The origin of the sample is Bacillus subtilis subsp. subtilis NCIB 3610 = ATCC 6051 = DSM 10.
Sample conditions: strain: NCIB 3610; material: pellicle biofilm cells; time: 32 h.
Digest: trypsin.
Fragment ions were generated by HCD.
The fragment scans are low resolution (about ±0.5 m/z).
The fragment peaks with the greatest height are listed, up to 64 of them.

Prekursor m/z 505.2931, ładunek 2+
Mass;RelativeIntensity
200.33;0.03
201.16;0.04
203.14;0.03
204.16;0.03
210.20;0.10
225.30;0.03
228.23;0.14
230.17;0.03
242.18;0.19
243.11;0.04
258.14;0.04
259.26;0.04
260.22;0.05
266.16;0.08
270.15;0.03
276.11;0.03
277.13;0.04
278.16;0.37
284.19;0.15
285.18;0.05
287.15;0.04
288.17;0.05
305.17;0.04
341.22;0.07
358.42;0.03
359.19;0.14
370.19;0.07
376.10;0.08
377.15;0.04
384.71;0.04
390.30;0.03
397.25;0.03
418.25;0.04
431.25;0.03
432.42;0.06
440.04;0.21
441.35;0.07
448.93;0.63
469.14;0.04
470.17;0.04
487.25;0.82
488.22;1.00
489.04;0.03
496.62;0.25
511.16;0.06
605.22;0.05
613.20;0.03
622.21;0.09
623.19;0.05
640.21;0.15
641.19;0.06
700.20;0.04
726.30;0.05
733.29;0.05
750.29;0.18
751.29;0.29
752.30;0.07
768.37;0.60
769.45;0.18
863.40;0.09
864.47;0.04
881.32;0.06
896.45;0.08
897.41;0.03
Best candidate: IKQENIHK
Confidence: very strong, 99%
Chemical formula: C44H76N14O13; Calculated monoisotopic mass: 1008.5716 Da; Intensity explained: 42%; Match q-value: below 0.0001; Protein match: Putative peptide biosynthesis protein YydG (yydG, Q45595); Location: 187-194
Ion assignments: y7^2 448.93; y6 768.37; y6-NH3 751.29; b2 242.18; y6-H2O 750.29; y6 M+1 769.45; y5 640.21; y2 284.19; y5-H2O 622.21; b7 863.40; y2-H2O 266.16; y7 896.45; b3 370.19; y6-NH3 M+1 752.30; y4 511.16; y5 M+1 641.19; b6 726.30; y6^2 384.71; b7 M+1 864.47; y3 397.25; b5 613.20; y7 M+1 897.41